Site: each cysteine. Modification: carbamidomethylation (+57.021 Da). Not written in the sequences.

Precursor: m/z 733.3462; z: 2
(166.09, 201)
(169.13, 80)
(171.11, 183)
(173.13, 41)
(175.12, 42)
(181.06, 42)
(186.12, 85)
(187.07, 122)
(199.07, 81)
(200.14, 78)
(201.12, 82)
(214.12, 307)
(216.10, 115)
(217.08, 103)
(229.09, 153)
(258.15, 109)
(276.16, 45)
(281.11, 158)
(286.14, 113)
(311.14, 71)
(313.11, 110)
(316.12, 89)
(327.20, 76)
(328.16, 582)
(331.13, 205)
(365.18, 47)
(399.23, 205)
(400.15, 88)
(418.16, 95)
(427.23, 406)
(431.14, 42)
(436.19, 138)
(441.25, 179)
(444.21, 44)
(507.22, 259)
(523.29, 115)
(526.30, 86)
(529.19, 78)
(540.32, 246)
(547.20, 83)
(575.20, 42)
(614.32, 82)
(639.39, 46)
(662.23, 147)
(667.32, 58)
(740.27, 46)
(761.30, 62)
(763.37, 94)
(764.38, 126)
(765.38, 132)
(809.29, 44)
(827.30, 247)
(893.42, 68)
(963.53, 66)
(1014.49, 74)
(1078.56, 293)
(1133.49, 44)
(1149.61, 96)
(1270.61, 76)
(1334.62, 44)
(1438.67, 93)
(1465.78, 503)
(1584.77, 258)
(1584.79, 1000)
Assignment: VNNVIVSGSGEEDF
Certainty: near certain, 99%
Modified residues: none | Calculated monoisotopic mass: 1464.6733 Da | Mass error: +3.1 ppm | Matched intensity: 37% | Backbone bonds with an ion: 8 of 13 | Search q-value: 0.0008
Matched peaks: b(3) 328.16, b(4) 427.23, b(2) 214.12, y(8) 827.30, b(5) 540.32, int(GSGE) 331.13, a(4) 399.23, y(1) 166.09, int(NNVI) 441.25, y(2) 281.11, b(5)-17 523.29, int(GEE) 316.12, a(2) 186.12, int(NVI) 327.20, b(3)-17 311.14, b(6) 639.39, y(7) 740.27, y(8)-18 809.29, int(GEED) 431.14

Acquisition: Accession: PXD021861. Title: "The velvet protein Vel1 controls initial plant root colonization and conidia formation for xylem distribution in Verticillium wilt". Species: Verticillium dahliae JR2. The sample: strain: JR2; material: mycelium; medium: potato dextrose medium; time: 72 h growth; extract: GFP-Trap affinity pull-down. Protein digestion was performed with trypsin. Spectrometer: Q Exactive HF. Note that fragments of known charge are reported as if singly charged.